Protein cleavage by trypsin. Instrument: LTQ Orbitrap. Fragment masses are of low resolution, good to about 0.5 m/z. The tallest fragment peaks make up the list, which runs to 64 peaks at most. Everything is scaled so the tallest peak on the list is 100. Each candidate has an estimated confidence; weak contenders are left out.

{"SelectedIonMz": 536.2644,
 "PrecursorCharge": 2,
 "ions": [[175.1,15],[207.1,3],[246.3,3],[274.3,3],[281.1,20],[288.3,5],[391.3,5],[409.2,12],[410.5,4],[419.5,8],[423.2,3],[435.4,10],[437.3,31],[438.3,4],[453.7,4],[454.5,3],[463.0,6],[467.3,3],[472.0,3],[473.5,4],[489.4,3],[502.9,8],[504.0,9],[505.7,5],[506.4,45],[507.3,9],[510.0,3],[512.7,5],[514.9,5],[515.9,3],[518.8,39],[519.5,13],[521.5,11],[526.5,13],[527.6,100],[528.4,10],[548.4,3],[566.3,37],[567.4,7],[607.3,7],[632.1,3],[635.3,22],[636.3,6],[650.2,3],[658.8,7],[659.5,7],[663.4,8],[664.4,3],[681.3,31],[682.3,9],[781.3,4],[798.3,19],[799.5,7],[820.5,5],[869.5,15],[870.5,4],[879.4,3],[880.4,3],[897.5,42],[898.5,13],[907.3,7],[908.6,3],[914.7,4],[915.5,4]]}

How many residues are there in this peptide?
8 residues in total.

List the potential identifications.
* FSRDEYVR (confidence 99%)

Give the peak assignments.
175.1: y(1)
274.3: y(2)
437.3: y(3)
566.3: y(4)
681.3: y(5)
419.5: y(6)^2
506.4: b(4)
635.3: b(5)
798.3: b(6)
897.5: b(7)
548.4: y(4)-18
663.4: y(5)-18
820.5: y(6)-17
781.3: b(6)-17
879.4: b(7)-18
207.1: a(2)
607.3: a(5)
527.6: p-18^2
438.3: y(3) iso1
507.3: b(4) iso1
567.4: y(4) iso1
636.3: b(5) iso1
664.4: y(5)-18 iso1
682.3: y(5) iso1
799.5: b(6) iso1
898.5: b(7) iso1